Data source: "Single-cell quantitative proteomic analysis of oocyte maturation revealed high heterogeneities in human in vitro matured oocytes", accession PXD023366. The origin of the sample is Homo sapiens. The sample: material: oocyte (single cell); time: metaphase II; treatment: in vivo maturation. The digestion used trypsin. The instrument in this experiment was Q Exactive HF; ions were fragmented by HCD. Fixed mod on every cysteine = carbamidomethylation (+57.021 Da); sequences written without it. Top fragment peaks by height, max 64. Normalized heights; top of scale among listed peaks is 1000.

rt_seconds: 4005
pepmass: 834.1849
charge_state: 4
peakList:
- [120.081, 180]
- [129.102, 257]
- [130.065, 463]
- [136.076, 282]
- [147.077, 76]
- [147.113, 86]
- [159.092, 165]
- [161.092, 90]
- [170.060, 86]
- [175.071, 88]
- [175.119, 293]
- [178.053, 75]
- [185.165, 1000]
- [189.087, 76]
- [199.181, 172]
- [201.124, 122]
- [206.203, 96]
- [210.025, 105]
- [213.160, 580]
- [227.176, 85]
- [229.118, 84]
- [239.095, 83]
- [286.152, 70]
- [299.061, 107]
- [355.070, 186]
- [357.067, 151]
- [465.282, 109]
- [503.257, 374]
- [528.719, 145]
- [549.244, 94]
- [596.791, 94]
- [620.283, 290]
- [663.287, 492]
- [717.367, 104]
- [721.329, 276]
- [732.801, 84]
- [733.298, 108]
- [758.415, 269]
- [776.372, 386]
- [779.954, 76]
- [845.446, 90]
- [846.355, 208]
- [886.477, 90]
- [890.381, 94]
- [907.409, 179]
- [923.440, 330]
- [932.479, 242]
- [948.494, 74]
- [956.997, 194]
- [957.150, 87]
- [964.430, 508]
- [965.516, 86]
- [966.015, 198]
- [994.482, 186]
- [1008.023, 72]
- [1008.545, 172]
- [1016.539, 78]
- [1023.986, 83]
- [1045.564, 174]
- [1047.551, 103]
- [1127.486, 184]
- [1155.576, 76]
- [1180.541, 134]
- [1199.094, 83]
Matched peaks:
m/z 175.119: y1 +R
m/z 758.415: y7
m/z 845.446: y8 +S
m/z 932.479: y9 +S
m/z 1045.564: y10 +L
m/z 1199.094: y22++
m/z 227.176: b2 +II
m/z 465.282: b4 +TH
m/z 596.791: b11-NH3++
m/z 199.181: a2
m/z 120.081: Imm-F
Ranked matches:
- IITHPNFNGNTLDNDIMLIKLSSPATLNSR with an aluminium ion in place of three protons (+23.958 Da); the site is not settled | 40%
Neutral mass: 3332.710 Da